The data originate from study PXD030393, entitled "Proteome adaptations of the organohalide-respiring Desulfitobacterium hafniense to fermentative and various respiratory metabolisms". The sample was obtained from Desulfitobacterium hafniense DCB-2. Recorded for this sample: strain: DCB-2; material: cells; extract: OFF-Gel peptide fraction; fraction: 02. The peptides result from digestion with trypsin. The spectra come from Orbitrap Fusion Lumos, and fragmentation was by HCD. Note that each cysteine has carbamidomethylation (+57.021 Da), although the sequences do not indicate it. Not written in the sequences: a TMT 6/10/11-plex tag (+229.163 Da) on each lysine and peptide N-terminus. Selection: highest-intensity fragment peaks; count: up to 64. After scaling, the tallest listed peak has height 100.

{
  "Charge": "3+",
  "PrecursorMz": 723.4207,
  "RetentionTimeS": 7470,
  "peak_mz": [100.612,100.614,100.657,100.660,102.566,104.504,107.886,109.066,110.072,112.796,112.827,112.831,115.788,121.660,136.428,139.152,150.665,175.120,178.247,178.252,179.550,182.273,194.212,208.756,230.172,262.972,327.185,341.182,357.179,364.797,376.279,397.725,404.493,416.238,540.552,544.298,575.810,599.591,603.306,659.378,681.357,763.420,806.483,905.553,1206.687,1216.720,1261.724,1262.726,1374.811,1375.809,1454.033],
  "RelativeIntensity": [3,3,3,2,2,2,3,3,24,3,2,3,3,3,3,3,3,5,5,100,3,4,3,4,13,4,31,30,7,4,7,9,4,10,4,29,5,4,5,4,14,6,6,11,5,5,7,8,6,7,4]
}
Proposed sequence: ADAGHILENIVYLELLR (almost certain, 99%)
Chemical formula: C96[13C]4H163N24[15N]O28
Theoretical neutral mass: 2167.2204 Da
Precursor mass error: +9.2 ppm
Matched intensity: 44%
Source protein: ATPase (Dhaf_4450, B8FVQ3)
Location: 297-313
Order not shown by the fragments: A1-D2, A3-G4, E8-N9, L13-L16
Fragment matches:
| m/z | ion |
|---|---|
| 110.072 | immonium H |
| 175.120 | y1 |
| 230.172 | whole tag |
| 341.182 | b5 2+ |
| 357.179 | int LEN |
| 397.725 | b6 2+ |
| 416.238 | b2 |
| 544.298 | b4 |
| 575.810 | b9 2+ |
| 681.357 | b5 |
| 763.420 | b12 2+ |
| 806.483 | y6 |
| 905.553 | y7 |
| 1261.724 | y10 |
| 1262.726 | y10 13C |
| 1374.811 | y11 |
| 1375.809 | y11 13C |